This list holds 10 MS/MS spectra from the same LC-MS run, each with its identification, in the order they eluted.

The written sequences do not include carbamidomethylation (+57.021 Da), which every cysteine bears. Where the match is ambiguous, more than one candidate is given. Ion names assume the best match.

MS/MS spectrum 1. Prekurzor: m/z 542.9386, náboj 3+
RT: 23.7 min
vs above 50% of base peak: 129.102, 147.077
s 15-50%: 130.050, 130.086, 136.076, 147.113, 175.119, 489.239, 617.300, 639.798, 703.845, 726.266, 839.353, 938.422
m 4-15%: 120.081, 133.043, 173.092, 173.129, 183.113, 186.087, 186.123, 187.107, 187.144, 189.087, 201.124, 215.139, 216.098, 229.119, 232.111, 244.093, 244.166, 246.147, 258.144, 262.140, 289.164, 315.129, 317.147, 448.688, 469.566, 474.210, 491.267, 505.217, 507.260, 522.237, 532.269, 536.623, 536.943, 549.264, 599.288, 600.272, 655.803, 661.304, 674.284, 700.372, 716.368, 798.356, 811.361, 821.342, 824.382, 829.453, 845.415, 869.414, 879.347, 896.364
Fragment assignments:
mz,ion
147.113,y1 +K
262.140,y2 +D
798.356,y6
716.368,b8
829.453,b9 +L
129.102,y1-H2O
130.086,y1-NH3
532.269,b11-H2O++
120.081,immonium F
Proposed sequence: RLSSGSGALHDFHDK (90%)
Modifications: none | Formula: C69H107N23O23 | Calculated mass: 1625.7910 Da | Residues the ladder does not order: R1-A8, H10-H13

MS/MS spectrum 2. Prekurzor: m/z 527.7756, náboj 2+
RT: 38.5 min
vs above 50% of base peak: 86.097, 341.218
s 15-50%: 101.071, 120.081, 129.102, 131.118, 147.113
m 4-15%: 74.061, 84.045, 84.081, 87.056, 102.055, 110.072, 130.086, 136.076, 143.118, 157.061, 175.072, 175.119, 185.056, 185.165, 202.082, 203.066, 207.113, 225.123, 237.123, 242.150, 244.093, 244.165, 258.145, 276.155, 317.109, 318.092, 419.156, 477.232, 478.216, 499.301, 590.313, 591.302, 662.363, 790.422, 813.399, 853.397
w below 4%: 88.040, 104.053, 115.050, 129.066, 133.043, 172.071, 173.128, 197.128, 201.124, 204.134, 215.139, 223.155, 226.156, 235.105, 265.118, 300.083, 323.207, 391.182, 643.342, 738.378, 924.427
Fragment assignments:
mz,ion
147.113,y1 +K
244.165,y2 +P
341.218,y3 +P
813.399,y7
242.150,b2 +LQ
129.102,y1-H2O
130.086,y1-NH3
226.156,y2-H2O
323.207,y3-H2O
924.427,y8-NH3
225.123,b2-NH3
244.093,internal-QD
84.045,immonium E-H2O
84.081,immonium K-NH3
86.097,immonium L/I
88.040,immonium D
101.071,immonium Q
102.055,immonium E
Proposed sequence: LQDELDPPK (98%)
Modifications: none | Formula: C46H75N11O17 | Calculated mass: 1053.5342 Da | Residues the ladder does not order: L1-Q2, D3-D6

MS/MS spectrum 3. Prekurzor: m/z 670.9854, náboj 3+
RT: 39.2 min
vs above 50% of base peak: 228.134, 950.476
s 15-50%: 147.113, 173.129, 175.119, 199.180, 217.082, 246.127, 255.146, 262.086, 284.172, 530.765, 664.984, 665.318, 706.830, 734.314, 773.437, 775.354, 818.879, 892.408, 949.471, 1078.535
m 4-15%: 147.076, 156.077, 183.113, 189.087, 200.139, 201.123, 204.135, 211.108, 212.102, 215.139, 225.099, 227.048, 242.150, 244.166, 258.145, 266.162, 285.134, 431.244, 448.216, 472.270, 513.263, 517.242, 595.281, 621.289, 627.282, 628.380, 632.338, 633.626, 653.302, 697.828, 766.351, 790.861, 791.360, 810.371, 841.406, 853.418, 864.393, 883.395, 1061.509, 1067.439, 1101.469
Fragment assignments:
mz,ion
147.113,y1 +K
284.172,y2 +H
431.244,y3 +F
773.437,y6 +TQI
513.263,y8++ +DH
621.289,y10++ +TD
706.830,y12++ +GN
775.354,y13++ +H
818.879,y14++ +S
892.408,y15++ +F
595.281,y15+++
228.134,b2 +IN
1101.469,b10
734.314,b13++ +HTQ
790.861,b14++ +I
864.393,b15++ +F
266.162,y2-H2O
697.828,y12-H2O++
766.351,y13-H2O++
810.371,y14-NH3++
883.395,y15-H2O++
211.108,b2-NH3
200.139,a2
664.984,prec-H2O+++
665.318,prec-NH3+++
791.360,b14++ M+1
Proposed sequence: INFSHGNTDDHTQIFHK (99%)
Modifications: none | Formula: C88H127N27O28 | Calculated mass: 2009.9344 Da | Residues the ladder does not order: I1-N2, G6-N7, T8-D9, T12-Q13

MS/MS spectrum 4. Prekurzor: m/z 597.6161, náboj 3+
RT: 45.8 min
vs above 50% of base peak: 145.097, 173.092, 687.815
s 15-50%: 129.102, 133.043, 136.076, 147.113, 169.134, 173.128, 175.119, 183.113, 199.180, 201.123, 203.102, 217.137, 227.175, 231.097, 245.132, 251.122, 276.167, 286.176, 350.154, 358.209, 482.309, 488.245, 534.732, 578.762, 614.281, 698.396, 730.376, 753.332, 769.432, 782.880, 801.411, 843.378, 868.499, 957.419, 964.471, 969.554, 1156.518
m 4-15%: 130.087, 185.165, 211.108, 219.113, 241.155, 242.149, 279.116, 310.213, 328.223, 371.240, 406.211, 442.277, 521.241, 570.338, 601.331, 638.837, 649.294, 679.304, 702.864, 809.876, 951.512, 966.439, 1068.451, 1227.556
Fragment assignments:
mz,ion
147.113,y1 +K
406.211,y3 +CV
521.241,y4 +D
649.294,y5 +Q
843.378,y7 +GH
957.419,y8 +N
1156.518,y10 +AQ
578.762,y10++
1227.556,y11 +A
614.281,y11++
687.815,y12++ +F
753.332,y13++ +M
809.876,y14++ +L
173.092,b2 +TA
286.176,b3 +L
129.102,y1-H2O
130.087,y1-NH3
1068.451,y9-NH3
534.732,y9-NH3++
679.304,y12-NH3++
145.097,a2
350.154,internal-MFA
133.043,immonium C(cam)
Proposed sequence: TALMFAAQNGHQDCVK (99%)
Modifications: only the fixed ones | Formula: C75H119N23O24S2 | Calculated mass: 1789.8240 Da | Residues the ladder does not order: T1-A2, A7-Q8, G10-H11, C14-V15

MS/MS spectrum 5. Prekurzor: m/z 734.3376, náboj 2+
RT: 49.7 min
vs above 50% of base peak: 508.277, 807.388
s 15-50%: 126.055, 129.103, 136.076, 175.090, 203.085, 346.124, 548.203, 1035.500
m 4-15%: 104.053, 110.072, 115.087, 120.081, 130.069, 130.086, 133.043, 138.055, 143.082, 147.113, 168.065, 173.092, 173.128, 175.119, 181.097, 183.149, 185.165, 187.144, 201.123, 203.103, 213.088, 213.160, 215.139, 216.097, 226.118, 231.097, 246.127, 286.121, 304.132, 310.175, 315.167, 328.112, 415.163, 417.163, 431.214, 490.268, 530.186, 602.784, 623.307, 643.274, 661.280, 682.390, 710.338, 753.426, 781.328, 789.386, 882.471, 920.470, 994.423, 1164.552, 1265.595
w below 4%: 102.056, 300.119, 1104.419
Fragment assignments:
mz,ion
147.113,y1 +K
310.175,y2 +Y
508.277,y4 +PT
623.307,y5 +D
710.338,y6 +S
807.388,y7 +P
920.470,y8 +I
1035.500,y9 +D
1164.552,y10 +E
1265.595,y11 +T
203.085,b2 +MA
304.132,b3 +T
548.203,b5 +ED
661.280,b6 +I
129.103,y1-H2O
130.086,y1-NH3
490.268,y4-H2O
789.386,y7-H2O
286.121,b3-H2O
415.163,b4-H2O
530.186,b5-H2O
643.274,b6-H2O
175.090,a2
173.092,internal-AT
203.103,internal-TE-CO
213.088,internal-DP
231.097,internal-TE
300.119,internal-PSD
328.112,internal-TED-H2O
346.124,internal-TED
417.163,internal-ATED
102.056,immonium E
104.053,immonium M
136.076,immonium Y
Proposed sequence: MATEDIPSDPTYK (99%)
Modifications: none | Formula: C63H98N14O24S | Calculated mass: 1466.6599 Da | Residues the ladder does not order: M1-A2, P10-T11

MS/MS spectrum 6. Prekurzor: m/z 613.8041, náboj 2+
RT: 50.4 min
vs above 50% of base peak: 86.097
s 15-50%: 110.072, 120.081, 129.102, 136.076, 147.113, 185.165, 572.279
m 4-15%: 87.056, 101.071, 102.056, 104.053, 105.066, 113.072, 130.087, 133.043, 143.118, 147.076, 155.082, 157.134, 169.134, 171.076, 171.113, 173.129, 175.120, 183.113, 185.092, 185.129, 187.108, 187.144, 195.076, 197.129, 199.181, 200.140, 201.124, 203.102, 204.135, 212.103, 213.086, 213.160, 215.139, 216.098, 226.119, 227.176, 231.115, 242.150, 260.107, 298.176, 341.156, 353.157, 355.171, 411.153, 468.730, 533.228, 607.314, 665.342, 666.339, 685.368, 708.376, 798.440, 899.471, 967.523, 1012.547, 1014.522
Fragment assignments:
mz,ion
175.120,y1 +R
572.279,y5
685.368,y6 +L
798.440,y7 +L
1014.522,y9 +DT
213.086,b2 +DP
195.076,b2-H2O
411.153,b4-H2O
185.092,a2
86.097,immonium L/I
87.056,immonium N
102.056,immonium E
Proposed sequence: DPDTLLPNGER (99%)
Modifications: none | Formula: C51H83N15O20 | Calculated mass: 1225.5939 Da | Residues the ladder does not order: D1-P2, D3-T4, P7-E10

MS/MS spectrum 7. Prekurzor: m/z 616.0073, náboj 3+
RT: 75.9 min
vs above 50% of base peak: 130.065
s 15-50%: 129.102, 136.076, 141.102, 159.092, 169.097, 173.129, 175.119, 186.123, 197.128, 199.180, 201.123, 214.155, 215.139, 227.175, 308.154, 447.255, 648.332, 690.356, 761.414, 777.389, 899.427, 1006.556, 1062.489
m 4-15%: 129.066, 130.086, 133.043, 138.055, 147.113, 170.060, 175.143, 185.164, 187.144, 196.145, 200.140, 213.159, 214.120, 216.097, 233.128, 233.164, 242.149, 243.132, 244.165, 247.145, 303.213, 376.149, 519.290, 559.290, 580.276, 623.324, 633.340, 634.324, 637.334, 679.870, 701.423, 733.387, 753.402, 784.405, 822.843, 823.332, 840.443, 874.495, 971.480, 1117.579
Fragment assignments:
mz,ion
175.119,y1 +R
303.213,y2 +K
519.290,y4 +SE
648.332,y5 +E
761.414,y6 +L
874.495,y7 +L
1117.579,y9 +DQ
559.290,y9++
623.324,y10++ +Q
679.870,y11++ +L
753.402,y12++ +F
242.149,b2 +QI
214.155,a2
Proposed sequence: QIVFLQDQLLESEKR (99%)
Modifications: none | Formula: C82H136N22O26 | Calculated mass: 1844.9996 Da | Residues the ladder does not order: Q1-I2, D7-Q8, S12-E13

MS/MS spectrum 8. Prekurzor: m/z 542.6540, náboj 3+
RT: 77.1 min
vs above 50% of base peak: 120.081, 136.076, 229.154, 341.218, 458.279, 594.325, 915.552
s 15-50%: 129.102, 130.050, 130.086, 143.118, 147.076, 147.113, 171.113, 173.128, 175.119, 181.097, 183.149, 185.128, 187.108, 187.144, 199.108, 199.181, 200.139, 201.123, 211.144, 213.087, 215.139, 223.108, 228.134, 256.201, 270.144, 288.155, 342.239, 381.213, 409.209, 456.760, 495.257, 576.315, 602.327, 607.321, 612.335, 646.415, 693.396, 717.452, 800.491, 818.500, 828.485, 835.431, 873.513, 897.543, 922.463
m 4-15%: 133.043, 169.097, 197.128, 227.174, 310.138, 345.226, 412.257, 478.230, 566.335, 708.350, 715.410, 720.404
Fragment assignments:
mz,ion
147.113,y1 +K
646.415,y6
717.452,y7 +A
818.500,y8 +T
915.552,y9 +P
458.279,y9++
612.335,b6
129.102,y1-H2O
130.086,y1-NH3
229.154,y2-NH3
342.239,y3-NH3
800.491,y8-H2O
897.543,y9-H2O
310.138,b3-NH3
409.209,b4-NH3
495.257,b5-H2O
594.325,b6-H2O
693.396,b7-H2O
270.144,internal-PTA
288.155,internal-TVS
Proposed sequence: QPTVSVVPTASSLLVK (90%)
Modifications: none | Formula: C73H128N18O23 | Calculated mass: 1624.9400 Da | Residues the ladder does not order: Q1-V6, S11-V15

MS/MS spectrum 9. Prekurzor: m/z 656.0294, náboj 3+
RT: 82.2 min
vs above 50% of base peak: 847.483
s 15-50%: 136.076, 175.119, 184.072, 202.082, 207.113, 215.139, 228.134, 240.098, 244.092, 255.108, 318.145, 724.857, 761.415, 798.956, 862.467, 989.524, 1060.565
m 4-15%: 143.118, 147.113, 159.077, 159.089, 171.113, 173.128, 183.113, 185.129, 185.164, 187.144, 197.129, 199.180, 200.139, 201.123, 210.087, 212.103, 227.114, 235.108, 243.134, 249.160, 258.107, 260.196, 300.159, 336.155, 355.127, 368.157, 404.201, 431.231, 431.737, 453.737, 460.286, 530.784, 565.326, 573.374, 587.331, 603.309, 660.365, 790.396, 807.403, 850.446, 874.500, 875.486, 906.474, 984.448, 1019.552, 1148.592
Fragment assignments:
mz,ion
175.119,y1 +R
460.286,y4 +LTA
573.374,y5 +I
798.956,y15++
847.483,y16++ +P
202.082,b3 +GGS
184.072,b3-H2O
255.108,b4-H2O
989.524,b11-H2O
Proposed sequence: GGSAPGLVRPDDVTAILTAR (90%)
Modifications: none | Formula: C84H144N26O28 | Calculated mass: 1965.0643 Da | Residues the ladder does not order: G1-S3, G6-A15, L17-A19

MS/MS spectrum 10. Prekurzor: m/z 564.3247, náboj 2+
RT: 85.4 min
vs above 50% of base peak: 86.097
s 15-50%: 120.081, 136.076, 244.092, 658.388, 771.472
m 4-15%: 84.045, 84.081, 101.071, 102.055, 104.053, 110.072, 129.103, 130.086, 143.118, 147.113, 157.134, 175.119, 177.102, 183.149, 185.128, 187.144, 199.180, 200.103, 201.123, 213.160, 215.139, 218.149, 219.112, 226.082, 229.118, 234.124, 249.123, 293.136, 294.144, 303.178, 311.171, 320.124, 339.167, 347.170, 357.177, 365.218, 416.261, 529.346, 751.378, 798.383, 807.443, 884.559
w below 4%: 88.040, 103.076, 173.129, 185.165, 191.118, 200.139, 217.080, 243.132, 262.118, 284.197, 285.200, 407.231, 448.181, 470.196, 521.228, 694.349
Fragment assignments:
mz,ion
175.119,y1 +R
303.178,y2 +Q
416.261,y3 +L
529.346,y4 +L
658.388,y5 +E
771.472,y6 +I
884.559,y7 +I
244.092,b2 +EN
357.177,b3 +I
226.082,b2-H2O
339.167,b3-H2O
102.055,a1
215.139,internal-IE-CO
243.132,internal-IE
84.045,immonium E-H2O
86.097,immonium L/I
101.071,immonium Q
Proposed sequence: ENIIELLQR (99%)
Modifications: none | Formula: C49H86N14O16 | Calculated mass: 1126.6346 Da | Residues the ladder does not order: E1-N2

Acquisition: The sample was obtained from Giardia lamblia ATCC 50803. Recorded for this sample: material: trophozoite cells; medium: TYI-S-33; strain: WB-C6; genotype: parental, metronidazole sensitive. The enzyme used for digestion was trypsin. Data were collected with HCD fragmentation on Q Exactive Plus.